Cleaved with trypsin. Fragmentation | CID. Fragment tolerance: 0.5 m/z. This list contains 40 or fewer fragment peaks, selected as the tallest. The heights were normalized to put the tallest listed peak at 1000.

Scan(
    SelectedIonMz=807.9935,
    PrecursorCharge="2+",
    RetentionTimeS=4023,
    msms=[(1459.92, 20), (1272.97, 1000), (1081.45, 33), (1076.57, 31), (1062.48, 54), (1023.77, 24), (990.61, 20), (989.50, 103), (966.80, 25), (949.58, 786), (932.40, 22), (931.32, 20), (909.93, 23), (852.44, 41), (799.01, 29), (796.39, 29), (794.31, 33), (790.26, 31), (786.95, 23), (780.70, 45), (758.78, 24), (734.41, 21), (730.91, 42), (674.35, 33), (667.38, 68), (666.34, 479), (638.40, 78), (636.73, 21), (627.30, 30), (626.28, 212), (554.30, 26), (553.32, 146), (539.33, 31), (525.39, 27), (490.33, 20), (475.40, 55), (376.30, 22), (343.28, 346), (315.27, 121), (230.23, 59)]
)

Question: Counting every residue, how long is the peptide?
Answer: Length: 13 residues.

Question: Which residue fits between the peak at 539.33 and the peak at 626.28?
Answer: Between the peaks lies a gap of 86.95, matching serine (S), for which the residue mass is 87.03.

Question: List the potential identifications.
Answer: [+229.1629]-LPLLPPESPGPLR (prob. 0.99)

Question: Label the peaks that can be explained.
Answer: 539.33 = y5, 626.28 = y6, 852.44 = y8, 949.58 = y9, 475.40 = y9^2+, 1062.48 = y10, 1272.97 = y12, 636.73 = y12^2+, 343.28 = b1, 553.32 = b3, 666.34 = b4, 989.50 = b7, 1076.57 = b8, 931.32 = y9-18, 932.40 = y9-17, 315.27 = a1, 525.39 = a3, 638.40 = a4, 799.01 = precursor-18^2+, 554.30 = b3 isotope, 627.30 = y6 isotope, 667.38 = b4 isotope, 990.61 = b7 isotope

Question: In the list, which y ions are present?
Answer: y5, y6, y8, y9, y10 and y12.

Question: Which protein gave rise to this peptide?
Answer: Protein scribble homolog (SCRIB, Q14160), residues 846 to 858.

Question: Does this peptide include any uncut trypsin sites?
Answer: Missed cleavages: none.

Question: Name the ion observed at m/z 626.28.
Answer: At m/z 626.28 the ion is y6, which denotes the last 6 residues (SPGPLR), charge 1+.